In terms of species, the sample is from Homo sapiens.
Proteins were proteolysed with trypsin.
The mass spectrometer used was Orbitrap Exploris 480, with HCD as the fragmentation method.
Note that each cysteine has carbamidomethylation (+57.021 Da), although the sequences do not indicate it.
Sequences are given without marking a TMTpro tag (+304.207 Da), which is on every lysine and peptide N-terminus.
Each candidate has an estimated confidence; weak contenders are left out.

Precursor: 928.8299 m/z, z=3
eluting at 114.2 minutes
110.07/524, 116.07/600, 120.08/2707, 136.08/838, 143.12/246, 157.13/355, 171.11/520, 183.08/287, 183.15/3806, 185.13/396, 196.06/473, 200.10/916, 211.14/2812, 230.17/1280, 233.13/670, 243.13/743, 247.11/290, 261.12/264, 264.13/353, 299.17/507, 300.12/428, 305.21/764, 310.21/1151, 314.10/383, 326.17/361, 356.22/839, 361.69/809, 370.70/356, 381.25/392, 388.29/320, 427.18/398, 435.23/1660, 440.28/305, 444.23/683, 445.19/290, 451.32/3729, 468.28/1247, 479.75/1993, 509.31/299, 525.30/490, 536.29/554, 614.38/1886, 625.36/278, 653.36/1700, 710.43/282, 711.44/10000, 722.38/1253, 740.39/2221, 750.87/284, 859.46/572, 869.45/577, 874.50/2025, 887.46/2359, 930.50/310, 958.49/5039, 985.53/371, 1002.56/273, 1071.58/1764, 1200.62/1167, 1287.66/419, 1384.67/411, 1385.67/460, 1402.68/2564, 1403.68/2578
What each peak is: 711.44 [y(3)]; 958.49 [b(6)]; 183.15 [PI-CO internal]; 451.32 [y(1)]; 211.14 [PI internal]; 120.08 [Imm-F]; 1403.68 [b(10) iso1]; 1402.68 [b(10)]; 887.46 [b(5)]; 740.39 [b(4)]; 874.50 [y(4)]; 614.38 [y(2)]; 1071.58 [b(7)]; 653.36 [b(3)]; 722.38 [b(4)-H2O]; 468.28 [b(1)]; 1200.62 [b(8)]; 310.21 [PIV internal]; 200.10 [AQ internal]; 356.22 [y(3)++]; 136.08 [Imm-Y]; 305.21 [cleaved tag]; 243.13 [LE internal]; 233.13 [YP-CO internal]; 869.45 [b(5)-H2O]; 859.46 [a(5)]; 171.11 [VA internal]; 299.17 [VAQ internal]; 525.30 [b(2)]; 1385.67 [b(10)-H2O iso1]; 300.12 [SDP internal]; 1287.66 [b(9)]; 1384.67 [b(10)-H2O]; 185.13 [AL internal]; 381.25 [PIVA internal]; 985.53 [y(5)-NH3]; 326.17 [DPI internal]; 157.13 [AL-CO internal]; 930.50 [a(6)]; 440.28 [a(1)]; 509.31 [PIVAQ internal]; 445.19 [LESD internal]; 625.36 [a(3)]; 1002.56 [y(5)]; 261.12 [YP internal]; 143.12 [VA-CO internal]
Top hit: YGQSFALESDPIVAQYPYK
Match probability: 99%
Mods: only the fixed ones
Precursor error: +0.4 ppm
Bond coverage: 15 of 18
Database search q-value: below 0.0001
Protein's organism: Homo sapiens
Precursor neutral mass: 2783.468 Da